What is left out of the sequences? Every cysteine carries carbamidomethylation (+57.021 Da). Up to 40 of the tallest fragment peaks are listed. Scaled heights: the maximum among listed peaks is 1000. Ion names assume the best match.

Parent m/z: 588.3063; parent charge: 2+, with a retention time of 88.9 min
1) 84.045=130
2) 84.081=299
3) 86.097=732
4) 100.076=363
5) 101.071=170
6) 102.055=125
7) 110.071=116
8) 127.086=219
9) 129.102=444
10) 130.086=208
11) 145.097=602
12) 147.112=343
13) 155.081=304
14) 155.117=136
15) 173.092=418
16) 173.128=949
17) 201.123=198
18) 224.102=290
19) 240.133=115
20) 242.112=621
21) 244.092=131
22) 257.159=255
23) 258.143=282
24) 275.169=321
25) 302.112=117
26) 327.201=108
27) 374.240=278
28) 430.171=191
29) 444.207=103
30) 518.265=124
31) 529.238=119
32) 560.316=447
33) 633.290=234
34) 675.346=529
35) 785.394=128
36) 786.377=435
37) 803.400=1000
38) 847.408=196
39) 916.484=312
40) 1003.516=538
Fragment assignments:
y_1 +K 147.112
y_2 +Q 275.169
y_3 +V 374.240
y_4 +W 560.316
y_5 +D 675.346
y_6 +Q 803.400
y_7 +I 916.484
y_8 +S 1003.516
b_2 +AT 173.092
y_1-H2O 129.102
y_1-NH3 130.086
y_2-H2O 257.159
y_2-NH3 258.143
y_6-H2O 785.394
y_6-NH3 786.377
b_2-H2O 155.081
b_3-H2O 242.112
a_2 145.097
internal-SI-CO 173.128
internal-SI 201.123
internal-QD 244.092
internal-DW 302.112
internal-QDW 430.171
internal-SIQD 444.207
internal-QDWV 529.238
imm. Q-NH3 84.045
imm. K-NH3 84.081
imm. L/I 86.097
imm. Q 101.071
Proposed sequence: ATSIQDWVQK [99%]
Calculated monoisotopic mass: 1174.5982 Da | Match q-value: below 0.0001 | Observed mass: 1174.598 Da | Stretches of unproven order: A1-T2

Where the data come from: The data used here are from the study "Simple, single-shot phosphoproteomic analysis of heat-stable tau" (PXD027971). Species listed for the study: Macaca mulatta and Rattus norvegicus. Conditions of this sample: material: dorsolateral prefrontal cortex; time: 19.5 years of age; age group: aged, low tau phosphorylation; extract: heat-stable fraction, total lysate (unenriched). The digest was prepared with trypsin. Analysis was carried out on Q Exactive.